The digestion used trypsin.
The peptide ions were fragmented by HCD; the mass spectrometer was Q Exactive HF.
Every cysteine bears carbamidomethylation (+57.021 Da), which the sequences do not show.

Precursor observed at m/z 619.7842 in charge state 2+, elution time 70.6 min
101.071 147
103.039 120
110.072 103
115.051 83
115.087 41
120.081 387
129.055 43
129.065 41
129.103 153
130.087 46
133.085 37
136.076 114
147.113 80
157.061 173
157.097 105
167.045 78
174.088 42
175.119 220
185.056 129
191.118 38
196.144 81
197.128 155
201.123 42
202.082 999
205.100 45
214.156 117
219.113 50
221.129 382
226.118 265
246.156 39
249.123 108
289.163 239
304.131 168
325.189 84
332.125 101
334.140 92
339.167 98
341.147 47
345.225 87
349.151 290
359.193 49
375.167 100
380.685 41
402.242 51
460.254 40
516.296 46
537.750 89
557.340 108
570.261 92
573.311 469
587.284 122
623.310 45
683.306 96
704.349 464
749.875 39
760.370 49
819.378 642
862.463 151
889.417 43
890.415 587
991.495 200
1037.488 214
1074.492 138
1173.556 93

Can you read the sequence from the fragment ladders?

Given a precursor m/z of 619.7842 and a charge of 2+, the neutral mass equals 1237.554 Da.

y ladder as read from the C-terminus, with water plus a proton (19.018) as the base:
y1 175.119: +156.101 = R
y(n) 289.163: +114.044 = perhaps N, or G + G
y(n) 402.242: +113.079 = L/I
y(n) 516.296: +114.054 = N
y(n) 573.311: +57.015 = G
y(n) 704.349: +131.038 = M
y(n) 819.378: +115.029 = D
y(n) 890.415: +71.037 = A
y(n) 1037.488: +147.073 = F
Subtracting the last y ion from MH+: 201.07 = a gap that may be N + S (this step gives no order)

Stepping through the b ions from the N-terminus, beginning from a proton (1.007):
b2 202.082: +201.075 = a gap that may be N + S (this step gives no order)
b3 349.151: +147.069 = F

Sequence with mass gaps: [gap 201.075]FADMGNL[gap 114.044]R. Leu and Ile weigh the same, so both are written L.

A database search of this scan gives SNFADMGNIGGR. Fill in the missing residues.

201.075: SN, 201.075 by calculation
114.044: GG, 114.043 by calculation
Whole peptide: calculated 1237.551 Da, measured 1237.554.

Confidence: confident, 99%
Ions assigned:
mz,ion
115.051,internal GG
120.081,Imm-F
174.088,a2
175.119,y1
185.056,b2-NH3
191.118,internal FA-CO
202.082,b2
219.113,internal FA
289.163,y3
332.125,b3-NH3
334.140,internal FAD
349.151,b3
402.242,y4
516.296,y5
573.311,y6
704.349,y7
819.378,y8
890.415,y9
1037.488,y10